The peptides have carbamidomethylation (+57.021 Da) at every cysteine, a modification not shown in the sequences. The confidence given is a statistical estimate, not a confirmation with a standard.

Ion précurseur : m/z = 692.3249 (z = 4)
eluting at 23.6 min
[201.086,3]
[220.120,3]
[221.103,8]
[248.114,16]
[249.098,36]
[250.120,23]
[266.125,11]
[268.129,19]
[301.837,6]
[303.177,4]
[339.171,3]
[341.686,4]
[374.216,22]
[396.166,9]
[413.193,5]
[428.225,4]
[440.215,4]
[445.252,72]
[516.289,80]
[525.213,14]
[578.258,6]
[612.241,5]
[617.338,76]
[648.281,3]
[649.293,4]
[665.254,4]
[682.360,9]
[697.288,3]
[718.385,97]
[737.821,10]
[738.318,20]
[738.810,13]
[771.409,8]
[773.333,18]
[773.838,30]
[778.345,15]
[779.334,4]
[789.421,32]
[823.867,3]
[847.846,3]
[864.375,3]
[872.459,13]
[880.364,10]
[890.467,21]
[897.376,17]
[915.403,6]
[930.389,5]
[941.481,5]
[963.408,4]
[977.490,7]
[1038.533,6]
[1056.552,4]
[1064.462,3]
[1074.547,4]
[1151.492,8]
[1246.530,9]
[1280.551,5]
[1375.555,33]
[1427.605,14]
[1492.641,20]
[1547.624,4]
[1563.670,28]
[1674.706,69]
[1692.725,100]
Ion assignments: 303.177: y2 +QR, 374.216: y3 +A, 445.252: y4 +A, 516.289: y5 +A, 617.338: y6 +T, 718.385: y7 +T, 789.421: y8 +A, 890.467: y9 +T, 977.490: y10 +S, 1074.547: y11 +P, 266.125: b2 +QH, 413.193: b3 +F, 915.403: b9, 697.288: b13(2+), 1492.641: b14 +V, 1563.670: b15 +A, 1692.725: b16 +E, 428.225: y4-17, 771.409: y8-18, 872.459: y9-18, 1056.552: y11-18, 248.114: b2-18, 249.098: b2-17, 396.166: b3-17, 525.213: b4-17, 612.241: b5-17, 897.376: b9-18, 1246.530: b12-18, 1375.555: b13-18, 737.821: b14-18(2+), 738.318: b14-17(2+), 773.333: b15-18(2+), 773.838: b15-17(2+), 1674.706: b16-18, 930.389: b18-17(2+), 201.086: internal-AE, 578.258: internal-PHDEV, 649.293: internal-PHDEVA
Best hit: QHFESAGSAPHDEVAEPSTATTAAAQR, almost certain
Mods: none; Chemical formula: C115H176N36O44; Calculated mass: 2765.2641 Da; Mass error: +2.3 ppm; Source protein: Amino acid transporter transmembrane domain-containing protein (SMACR_07081, A0A8S8ZJ52); Residues: 145-171; Organism: Sordaria macrospora

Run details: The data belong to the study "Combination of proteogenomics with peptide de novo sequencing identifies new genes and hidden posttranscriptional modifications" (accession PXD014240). Source organism: Sordaria macrospora. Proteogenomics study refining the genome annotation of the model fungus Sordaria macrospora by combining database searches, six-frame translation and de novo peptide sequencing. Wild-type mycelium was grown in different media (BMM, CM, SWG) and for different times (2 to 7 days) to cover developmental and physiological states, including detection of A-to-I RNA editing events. Proteolytic enzyme: trypsin.